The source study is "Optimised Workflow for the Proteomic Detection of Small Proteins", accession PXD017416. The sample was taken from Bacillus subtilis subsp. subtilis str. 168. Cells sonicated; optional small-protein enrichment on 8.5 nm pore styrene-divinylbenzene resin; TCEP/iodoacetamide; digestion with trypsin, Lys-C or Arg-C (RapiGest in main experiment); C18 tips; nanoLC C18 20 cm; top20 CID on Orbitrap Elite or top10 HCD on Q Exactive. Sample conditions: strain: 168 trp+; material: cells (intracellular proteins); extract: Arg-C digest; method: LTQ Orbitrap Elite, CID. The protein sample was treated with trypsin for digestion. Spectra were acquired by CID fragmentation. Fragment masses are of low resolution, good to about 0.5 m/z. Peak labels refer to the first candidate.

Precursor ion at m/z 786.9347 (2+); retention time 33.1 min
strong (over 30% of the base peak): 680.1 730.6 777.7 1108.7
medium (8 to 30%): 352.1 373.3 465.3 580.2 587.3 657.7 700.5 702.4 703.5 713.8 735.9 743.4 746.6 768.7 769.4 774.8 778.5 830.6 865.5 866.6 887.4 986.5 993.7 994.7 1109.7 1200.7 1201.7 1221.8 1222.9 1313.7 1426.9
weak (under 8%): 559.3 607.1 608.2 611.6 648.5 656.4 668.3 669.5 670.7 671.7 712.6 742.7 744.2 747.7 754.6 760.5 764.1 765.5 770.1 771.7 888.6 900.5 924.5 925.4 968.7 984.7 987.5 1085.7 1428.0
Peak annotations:
- b3, 352.1
- y3, 373.3
- b4, 465.3
- b5, 580.2
- y5, 587.3
- y10^2, 611.6
- b11^2, 657.7
- y11^2, 680.1
- y6, 702.4
- y12^2, 730.6
- b6, 743.4
- precursor-18^2, 777.7
- y7, 830.6
- b8-18, 968.7
- b8, 986.5
- b8 13C, 987.5
- y8, 993.7
- y8 13C, 994.7
- b9, 1085.7
- y9, 1108.7
- y9 13C, 1109.7
- b10, 1200.7
- b10 13C, 1201.7
- y10, 1221.8
- y10 13C, 1222.9
- b11, 1313.7
- b12, 1426.9
- b12 13C, 1428.0
Top hit: ITHIDYKDVDLLK, probability 99%
Modifications: none
Theoretical neutral mass: 1571.8559 Da
Backbone bonds with an ion: 12 of 12
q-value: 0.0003
Measured neutral mass: 1571.855 Da
Residues the ladder does not order: none